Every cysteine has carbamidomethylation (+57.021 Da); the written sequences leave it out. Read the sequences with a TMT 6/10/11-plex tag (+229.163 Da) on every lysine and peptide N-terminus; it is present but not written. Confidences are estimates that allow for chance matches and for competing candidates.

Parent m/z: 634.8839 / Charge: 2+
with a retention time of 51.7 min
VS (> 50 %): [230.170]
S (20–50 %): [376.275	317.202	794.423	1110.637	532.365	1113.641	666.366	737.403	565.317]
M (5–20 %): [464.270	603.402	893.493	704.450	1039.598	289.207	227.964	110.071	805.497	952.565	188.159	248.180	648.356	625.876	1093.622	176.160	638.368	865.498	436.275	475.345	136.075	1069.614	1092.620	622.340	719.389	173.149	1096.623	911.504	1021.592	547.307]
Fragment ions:
- 376.275: y1 +K
- 475.345: y2 +V
- 532.365: y3 +G
- 603.402: y4 +A
- 704.450: y5 +T
- 805.497: y6 +T
- 952.565: y7 +F
- 317.202: b1 +S
- 464.270: b2 +F
- 565.317: b3 +T
- 666.366: b4 +T
- 737.403: b5 +A
- 794.423: b6 +G
- 893.493: b7 +V
- 547.307: b3-H2O
- 648.356: b4-H2O
- 719.389: b5-H2O
- 289.207: a1
- 436.275: a2
- 638.368: a4
- 865.498: a7
- 625.876: parent-H2O²⁺
- 230.170: tag ion
Shortlist:
#1 SFTTAGVK (0.99)
Molecular formula: C52[13C]8H99N11[15N]2O16 | Explained intensity: 72% | Cleavages seen: 7 of 7 | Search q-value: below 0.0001 | Protein match: Myosin heavy chain-like, isoform B (Mhcl, Q8INC3) | Location: 1159-1166 | Species: Drosophila melanogaster | Precursor neutral mass: 1267.753 Da | Residues whose order the peaks leave open: none

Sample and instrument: The sample was prepared from Drosophila melanogaster. Conditions of this sample: material: embryos; time: 18-24 h after egg laying; extract: anti-HA immunoprecipitation; mixed conditions: BRWD3-HA IP and Oregon-R control IP, 3 replicates each. Digestion was done with trypsin. Data were collected with HCD fragmentation on Orbitrap Fusion.